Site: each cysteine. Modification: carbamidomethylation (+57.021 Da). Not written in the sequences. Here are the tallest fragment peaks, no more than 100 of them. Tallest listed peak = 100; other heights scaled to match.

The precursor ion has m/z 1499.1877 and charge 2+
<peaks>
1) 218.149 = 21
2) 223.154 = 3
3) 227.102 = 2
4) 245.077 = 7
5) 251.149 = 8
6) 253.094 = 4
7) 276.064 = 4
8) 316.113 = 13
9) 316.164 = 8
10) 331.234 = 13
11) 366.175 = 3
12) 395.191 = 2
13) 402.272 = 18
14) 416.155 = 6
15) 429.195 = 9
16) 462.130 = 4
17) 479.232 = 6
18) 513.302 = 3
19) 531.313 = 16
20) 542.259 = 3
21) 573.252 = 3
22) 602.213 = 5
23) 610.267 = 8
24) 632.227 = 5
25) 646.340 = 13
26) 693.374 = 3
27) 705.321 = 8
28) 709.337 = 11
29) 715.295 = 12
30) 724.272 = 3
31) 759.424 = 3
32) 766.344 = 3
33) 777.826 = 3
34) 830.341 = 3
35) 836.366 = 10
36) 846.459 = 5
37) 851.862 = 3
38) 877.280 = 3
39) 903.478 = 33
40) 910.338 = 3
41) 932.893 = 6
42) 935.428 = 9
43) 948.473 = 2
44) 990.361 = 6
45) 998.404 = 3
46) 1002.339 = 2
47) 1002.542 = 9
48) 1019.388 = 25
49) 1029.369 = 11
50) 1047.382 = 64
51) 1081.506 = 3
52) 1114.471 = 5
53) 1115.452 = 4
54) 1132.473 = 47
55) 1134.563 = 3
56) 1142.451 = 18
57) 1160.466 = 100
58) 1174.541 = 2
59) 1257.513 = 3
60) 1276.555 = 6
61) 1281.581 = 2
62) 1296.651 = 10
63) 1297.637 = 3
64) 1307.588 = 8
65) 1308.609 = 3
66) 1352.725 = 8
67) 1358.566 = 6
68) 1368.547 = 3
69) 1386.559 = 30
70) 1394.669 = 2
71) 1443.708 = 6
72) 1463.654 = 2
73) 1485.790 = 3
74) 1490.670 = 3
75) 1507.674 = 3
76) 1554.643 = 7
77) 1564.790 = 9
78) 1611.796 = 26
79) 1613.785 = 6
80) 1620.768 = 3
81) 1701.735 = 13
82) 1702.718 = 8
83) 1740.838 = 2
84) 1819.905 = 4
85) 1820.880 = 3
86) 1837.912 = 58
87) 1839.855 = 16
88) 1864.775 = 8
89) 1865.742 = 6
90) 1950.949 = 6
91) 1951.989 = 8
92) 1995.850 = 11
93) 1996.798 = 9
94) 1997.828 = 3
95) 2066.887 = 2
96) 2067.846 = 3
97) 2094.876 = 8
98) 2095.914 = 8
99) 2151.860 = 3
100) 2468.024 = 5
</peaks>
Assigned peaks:
y_2	218.149
internal HL-CO	223.154
internal PE	227.102
internal DE	245.077
internal HL	251.149
internal DH	253.094
internal CN(+0.98)	276.064
internal DEA	316.113
internal PAF	316.164
y_3	331.234
internal DHL	366.175
internal PEPA	395.191
y_4	402.272
internal YDH	416.155
internal IDEA	429.195
internal CN(+0.98)GE	462.130
internal PAFY	479.232
y_5-H2O	513.302
y_5	531.313
internal PEPAF	542.259
internal PAFYM	610.267
b_6	632.227
y_6	646.340
internal PEPAFY	705.321
internal PAFYMV	709.337
y_7	759.424
b_14++	777.826
y_8	846.459
y_9	903.478
b_8	910.338
b_16++	932.893
b_17++	998.404
y_10	1002.542
a_9	1019.388
b_9-H2O	1029.369
b_9	1047.382
a_10	1132.473
b_10-H2O	1142.451
b_10	1160.466
b_11	1257.513
y_12	1296.651
a_12	1358.566
b_12-H2O	1368.547
b_12	1386.559
y_13	1443.708
parent-NH3++	1490.670
b_14	1554.643
y_15	1611.796
b_15	1701.735
y_16	1740.838
y_17-H2O	1819.905
y_17-NH3	1820.880
y_17	1837.912
b_16	1864.775
b_17	1995.850
a_18	2066.887
b_18	2094.876
Peptide call: GLCN(+0.98)GEYDHLPEPAFYMVGSIDEAIAK
Probability: 0.90
Close rivals: none
Error: +1.2 ppm | Bonds covered: 18 of 26 | Residues whose order the peaks leave open: G1-E6, Y7-D8, P13-A14, A26-K27

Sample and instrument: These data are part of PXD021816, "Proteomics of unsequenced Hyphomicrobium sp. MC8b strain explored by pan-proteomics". Derived from Hyphomicrobium sp. MC8b. Sample conditions: strain: MC8b; material: cells; medium: mineral minimal medium; time: exponential phase; genome: PRJEB40967. Digestion of the proteins employed trypsin. Instrument used: Q Exactive HF.